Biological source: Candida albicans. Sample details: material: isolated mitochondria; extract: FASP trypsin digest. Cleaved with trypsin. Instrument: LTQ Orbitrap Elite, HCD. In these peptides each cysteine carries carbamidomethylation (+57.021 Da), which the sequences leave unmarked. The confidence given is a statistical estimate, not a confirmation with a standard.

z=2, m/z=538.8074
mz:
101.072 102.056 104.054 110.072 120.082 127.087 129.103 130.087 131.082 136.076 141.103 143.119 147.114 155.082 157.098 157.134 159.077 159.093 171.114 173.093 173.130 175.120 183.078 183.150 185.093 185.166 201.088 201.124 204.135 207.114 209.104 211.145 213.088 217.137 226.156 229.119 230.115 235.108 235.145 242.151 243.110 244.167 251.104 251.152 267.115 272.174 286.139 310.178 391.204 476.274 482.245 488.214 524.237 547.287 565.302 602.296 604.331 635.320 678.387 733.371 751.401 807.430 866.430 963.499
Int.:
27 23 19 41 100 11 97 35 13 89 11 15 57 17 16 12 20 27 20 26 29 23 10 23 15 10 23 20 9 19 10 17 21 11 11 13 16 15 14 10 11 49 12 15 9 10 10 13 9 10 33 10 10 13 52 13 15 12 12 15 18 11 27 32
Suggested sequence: IGVELPGTYK [99%]
Monoisotopic mass: 1075.5914 Da | Protein's organism: Candida albicans | Neutral mass: 1075.600 Da | Order not fixed by the main ion series: I1-G2, P6-T8
Peak labels:
147.114 y(1)
310.178 y(2)
565.302 y(5)
678.387 y(6)
807.430 y(7)
171.114 b(2)
129.103 y(1)-H2O
130.087 y(1)-NH3
547.287 y(5)-H2O
143.119 a(2)
286.139 int. GVE
102.056 immonium E
136.076 immonium Y
Probable second peptide in the scan: IPDFQLSEK (2+), giving b(2) 211.145, y(4) 476.274, y(5) 604.331, y(6) 751.401, y(7) 866.430